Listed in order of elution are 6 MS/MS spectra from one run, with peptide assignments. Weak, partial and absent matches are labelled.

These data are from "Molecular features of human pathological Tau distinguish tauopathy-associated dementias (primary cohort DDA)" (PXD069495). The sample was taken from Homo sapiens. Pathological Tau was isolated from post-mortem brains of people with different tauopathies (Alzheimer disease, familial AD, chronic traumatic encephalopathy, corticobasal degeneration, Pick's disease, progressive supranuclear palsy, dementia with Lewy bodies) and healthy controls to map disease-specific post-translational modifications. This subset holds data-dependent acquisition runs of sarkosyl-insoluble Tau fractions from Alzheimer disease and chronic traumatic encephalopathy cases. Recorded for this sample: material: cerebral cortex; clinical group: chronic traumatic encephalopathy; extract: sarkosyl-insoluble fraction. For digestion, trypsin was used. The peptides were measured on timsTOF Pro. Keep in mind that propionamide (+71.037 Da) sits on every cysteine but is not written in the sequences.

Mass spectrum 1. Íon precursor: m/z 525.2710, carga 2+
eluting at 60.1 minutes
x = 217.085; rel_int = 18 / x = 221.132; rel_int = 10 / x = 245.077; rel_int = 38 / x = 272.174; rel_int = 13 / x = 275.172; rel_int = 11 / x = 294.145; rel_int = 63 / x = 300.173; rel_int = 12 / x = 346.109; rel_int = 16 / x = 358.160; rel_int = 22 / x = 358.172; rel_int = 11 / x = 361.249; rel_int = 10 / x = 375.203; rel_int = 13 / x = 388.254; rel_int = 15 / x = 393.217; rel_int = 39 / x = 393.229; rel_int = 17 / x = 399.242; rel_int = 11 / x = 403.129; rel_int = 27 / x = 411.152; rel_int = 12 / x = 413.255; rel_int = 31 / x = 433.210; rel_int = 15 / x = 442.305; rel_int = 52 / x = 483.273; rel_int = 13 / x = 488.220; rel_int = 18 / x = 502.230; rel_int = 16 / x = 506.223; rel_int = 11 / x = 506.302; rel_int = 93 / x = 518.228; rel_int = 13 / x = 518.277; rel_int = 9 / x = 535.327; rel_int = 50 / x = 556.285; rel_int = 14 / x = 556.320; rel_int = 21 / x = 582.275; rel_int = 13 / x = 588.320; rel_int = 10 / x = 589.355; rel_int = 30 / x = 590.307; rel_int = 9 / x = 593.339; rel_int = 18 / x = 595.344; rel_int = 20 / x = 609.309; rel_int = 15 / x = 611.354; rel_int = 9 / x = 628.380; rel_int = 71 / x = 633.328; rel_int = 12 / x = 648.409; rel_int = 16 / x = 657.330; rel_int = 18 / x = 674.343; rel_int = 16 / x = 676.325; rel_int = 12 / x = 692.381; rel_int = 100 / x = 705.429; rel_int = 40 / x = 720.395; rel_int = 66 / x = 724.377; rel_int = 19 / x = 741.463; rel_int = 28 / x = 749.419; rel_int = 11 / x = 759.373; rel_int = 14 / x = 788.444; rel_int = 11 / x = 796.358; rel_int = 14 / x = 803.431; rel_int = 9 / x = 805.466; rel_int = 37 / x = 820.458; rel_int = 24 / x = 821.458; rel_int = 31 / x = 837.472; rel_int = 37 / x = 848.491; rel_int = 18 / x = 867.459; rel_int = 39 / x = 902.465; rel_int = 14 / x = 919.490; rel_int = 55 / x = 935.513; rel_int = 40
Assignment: DELWLVM[+15.9949]K [99%]
Chemical formula: C48H76N10O14S | Calculated monoisotopic mass: 1048.5263 Da | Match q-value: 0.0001
Assignments: {"217.09": "a2", "245.08": "b2", "294.15": "y2", "358.16": "b3", "393.22": "y3", "399.24": "WLV internal", "413.26": "LWL internal", "442.31": "y4-64", "506.30": "y4", "628.38": "y5-64", "657.33": "b5", "692.38": "y5", "741.46": "y6-64", "788.44": "y6-17", "805.47": "y6"}

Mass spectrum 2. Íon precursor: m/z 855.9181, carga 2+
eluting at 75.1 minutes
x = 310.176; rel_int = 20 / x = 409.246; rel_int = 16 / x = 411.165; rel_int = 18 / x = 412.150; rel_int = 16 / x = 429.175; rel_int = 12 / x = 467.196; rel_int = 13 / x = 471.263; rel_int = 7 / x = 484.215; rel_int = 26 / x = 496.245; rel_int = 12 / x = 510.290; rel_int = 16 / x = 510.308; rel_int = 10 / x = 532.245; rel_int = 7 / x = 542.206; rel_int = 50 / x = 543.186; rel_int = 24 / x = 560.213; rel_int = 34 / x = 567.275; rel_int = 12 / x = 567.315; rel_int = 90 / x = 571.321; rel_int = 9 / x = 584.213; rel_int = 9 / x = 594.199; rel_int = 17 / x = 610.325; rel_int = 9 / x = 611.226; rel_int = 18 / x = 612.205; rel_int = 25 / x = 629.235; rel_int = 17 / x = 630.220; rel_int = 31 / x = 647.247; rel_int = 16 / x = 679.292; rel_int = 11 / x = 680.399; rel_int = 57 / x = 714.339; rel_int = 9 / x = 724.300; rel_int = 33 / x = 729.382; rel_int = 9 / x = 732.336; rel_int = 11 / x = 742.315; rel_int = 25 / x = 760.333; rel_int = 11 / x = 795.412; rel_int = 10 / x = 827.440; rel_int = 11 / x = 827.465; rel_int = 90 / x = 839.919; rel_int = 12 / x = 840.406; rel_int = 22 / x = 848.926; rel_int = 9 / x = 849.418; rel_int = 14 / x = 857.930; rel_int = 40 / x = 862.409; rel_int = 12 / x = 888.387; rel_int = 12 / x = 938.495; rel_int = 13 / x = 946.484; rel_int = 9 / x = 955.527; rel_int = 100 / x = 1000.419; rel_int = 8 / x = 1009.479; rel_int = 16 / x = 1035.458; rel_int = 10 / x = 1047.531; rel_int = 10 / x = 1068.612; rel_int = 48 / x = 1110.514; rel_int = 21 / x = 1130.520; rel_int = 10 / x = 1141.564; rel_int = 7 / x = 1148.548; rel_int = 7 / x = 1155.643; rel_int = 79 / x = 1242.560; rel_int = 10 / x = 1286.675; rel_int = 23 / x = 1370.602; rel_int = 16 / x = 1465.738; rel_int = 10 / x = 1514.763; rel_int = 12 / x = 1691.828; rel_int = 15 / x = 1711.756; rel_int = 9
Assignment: NLLEMTFECQNLGK [90%]
Chemical formula: C73H119N19O24S2 | Calculated monoisotopic mass: 1709.8117 Da | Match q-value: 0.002 | Protein: DENN domain-containing protein 5B (DENND5B, Q6ZUT9) | Residues: 976-989
Assignments: {"496.25": "y8-18^2+", "849.42": "b7", "862.41": "y7", "1009.48": "y8", "1110.51": "y9", "1370.60": "y11"}

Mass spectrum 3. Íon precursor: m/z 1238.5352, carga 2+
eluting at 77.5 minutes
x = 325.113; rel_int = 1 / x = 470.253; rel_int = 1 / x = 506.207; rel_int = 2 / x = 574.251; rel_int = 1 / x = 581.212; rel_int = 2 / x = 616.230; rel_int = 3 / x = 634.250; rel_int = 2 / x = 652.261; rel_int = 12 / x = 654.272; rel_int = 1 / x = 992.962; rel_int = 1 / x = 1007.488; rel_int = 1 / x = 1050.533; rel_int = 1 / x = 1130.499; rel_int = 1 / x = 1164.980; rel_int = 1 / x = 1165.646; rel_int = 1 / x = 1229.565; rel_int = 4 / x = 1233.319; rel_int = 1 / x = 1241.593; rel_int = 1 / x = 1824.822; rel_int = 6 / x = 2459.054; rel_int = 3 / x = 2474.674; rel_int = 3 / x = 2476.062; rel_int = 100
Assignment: GYGESSAPPEIEEYCMEVLCK [60%]
Assignments: {"581.21": "b6", "634.25": "b7-18", "652.26": "b7", "1130.50": "y8", "1824.82": "y14", "2476.06": "p"}

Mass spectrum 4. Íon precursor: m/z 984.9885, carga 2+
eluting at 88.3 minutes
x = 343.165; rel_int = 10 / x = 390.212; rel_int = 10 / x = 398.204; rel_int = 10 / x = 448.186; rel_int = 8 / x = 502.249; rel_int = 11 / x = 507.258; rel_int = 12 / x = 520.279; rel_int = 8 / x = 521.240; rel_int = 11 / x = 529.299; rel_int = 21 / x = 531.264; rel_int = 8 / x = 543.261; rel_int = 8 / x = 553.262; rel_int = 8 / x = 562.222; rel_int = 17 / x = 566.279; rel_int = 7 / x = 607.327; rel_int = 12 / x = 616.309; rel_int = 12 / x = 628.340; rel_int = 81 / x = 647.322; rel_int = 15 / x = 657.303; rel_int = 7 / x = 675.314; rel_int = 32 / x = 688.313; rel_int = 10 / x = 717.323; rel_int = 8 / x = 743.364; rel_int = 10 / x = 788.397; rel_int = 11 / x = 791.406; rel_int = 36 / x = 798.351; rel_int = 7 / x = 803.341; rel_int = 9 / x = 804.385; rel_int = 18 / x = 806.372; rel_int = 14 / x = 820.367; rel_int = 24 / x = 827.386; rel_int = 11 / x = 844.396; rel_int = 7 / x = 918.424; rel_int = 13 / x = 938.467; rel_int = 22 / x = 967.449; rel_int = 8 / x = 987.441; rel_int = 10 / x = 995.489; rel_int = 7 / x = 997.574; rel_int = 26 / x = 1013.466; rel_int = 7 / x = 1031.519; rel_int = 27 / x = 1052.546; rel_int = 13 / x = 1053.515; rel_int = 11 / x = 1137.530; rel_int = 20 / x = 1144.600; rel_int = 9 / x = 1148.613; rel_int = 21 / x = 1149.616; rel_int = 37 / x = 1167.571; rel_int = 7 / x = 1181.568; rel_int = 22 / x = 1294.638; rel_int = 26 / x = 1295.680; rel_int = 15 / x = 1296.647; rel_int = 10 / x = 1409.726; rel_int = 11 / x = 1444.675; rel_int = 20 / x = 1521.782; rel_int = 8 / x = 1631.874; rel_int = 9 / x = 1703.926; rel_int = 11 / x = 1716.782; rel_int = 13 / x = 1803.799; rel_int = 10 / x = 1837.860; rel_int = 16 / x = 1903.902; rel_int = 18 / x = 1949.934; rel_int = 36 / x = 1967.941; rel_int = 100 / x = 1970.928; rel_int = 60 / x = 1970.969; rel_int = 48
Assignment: SSCVNILENFYPLEGGR [90%]
Chemical formula: C86H133N23O28S | Calculated monoisotopic mass: 1967.9411 Da | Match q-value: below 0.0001 | Protein: ABC-type oligopeptide transporter ABCB9 (ABCB9, Q9NP78) | Residues: 546-562
Assignments: {"448.19": "b4", "562.22": "b5", "628.34": "y6", "647.32": "a6", "657.30": "b6-18", "675.31": "b6", "788.40": "b7", "791.41": "y7", "938.47": "y8", "1013.47": "b9-18", "1181.57": "y10", "1294.64": "y11", "1521.78": "y13"}
Looks chimeric with: VNMDVNFPGAAFVVVSCK, 2+, precursor 984.49. Ions: y4 507.26, b7 820.37, y11 1148.61, y12 1295.68, y13 1409.73

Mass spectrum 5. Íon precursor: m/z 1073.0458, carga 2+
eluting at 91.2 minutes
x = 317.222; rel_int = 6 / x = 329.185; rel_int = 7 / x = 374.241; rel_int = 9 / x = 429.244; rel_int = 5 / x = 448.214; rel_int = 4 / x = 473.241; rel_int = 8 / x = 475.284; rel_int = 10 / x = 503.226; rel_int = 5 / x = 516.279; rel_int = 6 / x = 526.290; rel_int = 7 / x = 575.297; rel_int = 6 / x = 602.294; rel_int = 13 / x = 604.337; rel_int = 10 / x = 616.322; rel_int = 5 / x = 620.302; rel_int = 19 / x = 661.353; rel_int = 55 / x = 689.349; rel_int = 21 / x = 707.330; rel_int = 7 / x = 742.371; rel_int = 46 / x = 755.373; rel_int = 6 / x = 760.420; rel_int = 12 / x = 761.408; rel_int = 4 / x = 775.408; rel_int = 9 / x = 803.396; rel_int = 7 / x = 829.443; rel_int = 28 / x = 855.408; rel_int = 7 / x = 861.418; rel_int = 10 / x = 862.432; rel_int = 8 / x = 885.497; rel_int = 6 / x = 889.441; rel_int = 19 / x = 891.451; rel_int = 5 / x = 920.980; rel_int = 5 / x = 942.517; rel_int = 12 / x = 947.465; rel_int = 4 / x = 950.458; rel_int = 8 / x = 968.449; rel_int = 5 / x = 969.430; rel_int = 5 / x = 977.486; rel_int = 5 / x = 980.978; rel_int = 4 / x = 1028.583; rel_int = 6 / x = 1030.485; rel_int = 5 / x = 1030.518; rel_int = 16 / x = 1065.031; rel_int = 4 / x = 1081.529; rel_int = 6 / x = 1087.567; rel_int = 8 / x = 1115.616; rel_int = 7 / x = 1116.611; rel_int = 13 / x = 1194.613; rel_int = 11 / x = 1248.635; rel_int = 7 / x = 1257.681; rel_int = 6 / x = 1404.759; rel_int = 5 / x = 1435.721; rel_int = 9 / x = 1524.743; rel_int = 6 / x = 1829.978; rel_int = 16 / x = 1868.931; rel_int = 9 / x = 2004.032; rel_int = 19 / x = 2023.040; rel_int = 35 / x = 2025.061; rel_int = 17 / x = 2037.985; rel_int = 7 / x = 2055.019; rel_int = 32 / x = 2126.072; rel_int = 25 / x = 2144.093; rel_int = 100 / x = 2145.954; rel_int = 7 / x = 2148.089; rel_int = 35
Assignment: SLDPLYNQVLLFPESPQGK [90%]
Chemical formula: C99H153N23O30 | Calculated monoisotopic mass: 2144.1154 Da | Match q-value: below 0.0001 | Protein: Regulating synaptic membrane exocytosis protein 4 (RIMS4, Q9H426) | Residues: 176-194
Assignments: {"429.24": "y4", "516.28": "y5", "526.29": "b5", "661.35": "a6", "689.35": "b6", "742.37": "y7", "803.40": "b7", "889.44": "y8", "1030.52": "b9", "1115.62": "y10", "1829.98": "y16"}

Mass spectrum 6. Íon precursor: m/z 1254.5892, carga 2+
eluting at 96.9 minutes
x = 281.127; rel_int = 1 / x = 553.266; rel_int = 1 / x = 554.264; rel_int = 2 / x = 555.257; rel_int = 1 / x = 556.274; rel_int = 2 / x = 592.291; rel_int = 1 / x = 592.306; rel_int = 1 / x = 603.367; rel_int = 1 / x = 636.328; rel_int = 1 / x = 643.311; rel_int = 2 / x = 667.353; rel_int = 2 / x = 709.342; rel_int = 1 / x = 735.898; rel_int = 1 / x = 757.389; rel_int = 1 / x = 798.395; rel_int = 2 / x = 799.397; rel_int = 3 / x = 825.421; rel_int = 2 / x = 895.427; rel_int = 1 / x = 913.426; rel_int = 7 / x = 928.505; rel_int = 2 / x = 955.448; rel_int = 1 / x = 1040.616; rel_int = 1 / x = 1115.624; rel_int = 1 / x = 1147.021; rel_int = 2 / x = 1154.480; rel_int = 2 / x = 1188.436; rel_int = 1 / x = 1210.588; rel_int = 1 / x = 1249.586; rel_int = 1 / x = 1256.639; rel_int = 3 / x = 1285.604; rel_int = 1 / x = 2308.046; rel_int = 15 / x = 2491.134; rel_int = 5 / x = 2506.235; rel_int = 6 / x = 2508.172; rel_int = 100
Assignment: SLPSNGELDPDVLESMASLGCFR [90%]
Chemical formula: C106H170N28O38S2 | Calculated monoisotopic mass: 2507.1672 Da | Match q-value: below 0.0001 | Protein: Serine/threonine-protein kinase BRSK1 (BRSK1, Q8TDC3) | Residues: 308-330
Assignments: {"553.27": "y4", "556.27": "b6", "798.40": "b8", "895.43": "b9-18", "913.43": "b9", "955.45": "y8", "1154.48": "y10-17", "2308.05": "y21", "2508.17": "p"}